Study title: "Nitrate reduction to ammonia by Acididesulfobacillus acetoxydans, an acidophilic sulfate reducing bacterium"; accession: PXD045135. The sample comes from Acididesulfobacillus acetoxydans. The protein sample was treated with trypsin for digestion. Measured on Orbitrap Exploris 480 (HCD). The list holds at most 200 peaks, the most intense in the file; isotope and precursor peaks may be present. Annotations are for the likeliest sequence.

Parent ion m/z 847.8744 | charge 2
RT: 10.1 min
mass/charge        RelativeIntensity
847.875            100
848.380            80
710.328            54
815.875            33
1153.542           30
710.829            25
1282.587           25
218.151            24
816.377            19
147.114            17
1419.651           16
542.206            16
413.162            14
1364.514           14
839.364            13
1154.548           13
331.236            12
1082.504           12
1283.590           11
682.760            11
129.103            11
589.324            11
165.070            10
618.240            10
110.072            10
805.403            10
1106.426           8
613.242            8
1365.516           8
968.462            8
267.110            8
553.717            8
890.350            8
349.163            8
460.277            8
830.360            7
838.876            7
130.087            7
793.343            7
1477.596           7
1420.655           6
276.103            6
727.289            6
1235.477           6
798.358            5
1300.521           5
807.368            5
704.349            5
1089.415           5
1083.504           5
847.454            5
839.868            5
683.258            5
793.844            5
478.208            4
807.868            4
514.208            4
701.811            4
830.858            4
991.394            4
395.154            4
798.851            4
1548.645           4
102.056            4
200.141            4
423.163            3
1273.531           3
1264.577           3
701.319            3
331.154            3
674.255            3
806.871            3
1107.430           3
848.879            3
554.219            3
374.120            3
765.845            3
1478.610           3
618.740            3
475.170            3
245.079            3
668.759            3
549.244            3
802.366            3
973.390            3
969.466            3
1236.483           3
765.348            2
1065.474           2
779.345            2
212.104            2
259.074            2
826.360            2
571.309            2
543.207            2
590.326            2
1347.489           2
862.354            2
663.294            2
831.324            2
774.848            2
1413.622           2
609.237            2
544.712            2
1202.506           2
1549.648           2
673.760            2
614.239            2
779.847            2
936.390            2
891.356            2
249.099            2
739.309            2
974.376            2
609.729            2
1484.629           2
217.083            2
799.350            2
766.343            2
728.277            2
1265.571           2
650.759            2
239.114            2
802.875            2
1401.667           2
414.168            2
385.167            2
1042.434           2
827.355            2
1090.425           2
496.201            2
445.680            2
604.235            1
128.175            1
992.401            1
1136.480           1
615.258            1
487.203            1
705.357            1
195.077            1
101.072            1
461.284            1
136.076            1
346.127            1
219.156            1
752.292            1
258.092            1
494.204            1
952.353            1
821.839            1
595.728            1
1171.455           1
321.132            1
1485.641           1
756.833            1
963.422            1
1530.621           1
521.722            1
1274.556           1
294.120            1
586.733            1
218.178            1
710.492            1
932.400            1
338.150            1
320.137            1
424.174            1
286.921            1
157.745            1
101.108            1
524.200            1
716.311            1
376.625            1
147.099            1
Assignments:
101.072	Q immonium
101.108	K immonium
102.056	E immonium
110.072	H immonium
129.103	y1-H2O
130.087	y1-NH3
136.076	Y immonium
147.114	y1
200.141	y2-H2O
212.104	b2-CH4SO
217.083	TD internal
218.151	y2
219.156	y2 isotope
239.114	HE-CO internal
245.079	DE internal
249.099	HE-H2O internal
258.092	b2-H2O
259.074	b2-NH3
267.110	HE internal
276.103	b2
320.137	HEA-H2O internal
331.236	y3
338.150	HEA internal
346.127	TDE internal
349.163	b3-CH4SO
374.120	DEE internal
385.167	a3
395.154	b3-H2O
413.162	b3
414.168	b3 isotope
445.680	b7^2+
460.277	y4
461.284	y4 isotope
475.170	TDEE internal
478.208	b4-CH4SO
487.203	b8-H2O^2+
496.201	b8^2+
514.208	a4
524.200	b4-H2O
542.206	b4
543.207	b4 isotope
544.712	b9-H2O^2+
549.244	b5-CH4SO
553.717	b9^2+
554.219	b9^2+ isotope
571.309	y5-H2O
589.324	y5
590.326	y5 isotope
609.237	b10-H2O^2+
609.729	b10-NH3^2+
613.242	b5
618.240	b10^2+
618.740	b10^2+ isotope
673.760	b11-H2O^2+
682.760	b11^2+
683.258	b11^2+ isotope
701.319	y12-H2O^2+
701.811	y12-NH3^2+
704.349	y6
705.357	y6 isotope
710.328	y12^2+
710.829	y12^2+ isotope
727.289	b6
739.309	b12^2+
765.348	y13-H2O^2+
765.845	y13-NH3^2+
766.343	y13-NH3^2+ isotope
805.403	y7
815.875	parent-CH4SO^2+
816.377	parent-CH4SO^2+ isotope
838.876	parent-H2O^2+
839.364	parent-NH3^2+
839.868	parent-NH3^2+ isotope
847.875	parent^2+
848.380	parent^2+ isotope
848.879	parent^2+ 2nd isotope
862.354	a7
890.350	b7
891.356	b7 isotope
968.462	y8
969.466	y8 isotope
973.390	b8-H2O
974.376	b8-NH3
991.394	b8
992.401	b8 isotope
1042.434	b9-CH4SO
1065.474	y9-NH3
1082.504	y9
1083.504	y9 isotope
1106.426	b9
1107.430	b9 isotope
1153.542	y10
1154.548	y10 isotope
1235.477	b10
1236.483	b10 isotope
1264.577	y11-H2O
1265.571	y11-H2O isotope
1282.587	y11
1283.590	y11 isotope
1300.521	b11-CH4SO
1347.489	b11-NH3
1364.514	b11
1365.516	b11 isotope
1419.651	y12
1420.655	y12 isotope
1477.596	b12
1478.610	b12 isotope
1484.629	b13-CH4SO
1485.641	b13-CH4SO isotope
1530.621	b13-H2O
1548.645	b13
1549.648	b13 isotope
Match: M(ox)QHEANYTDEELAK
Confidence in the match: 99%
Molecular formula: C70H107N19O28S | Theoretical neutral mass: 1693.7254 Da | Precursor mass error: +5.2 ppm | Intensity explained: 86% | Bonds covered: 12 of 13 | From protein: Formate--tetrahydrofolate ligase (fhs, A0A8S0VVP6) | Organism: Acididesulfobacillus acetoxydans | Measured neutral mass: 1693.734 Da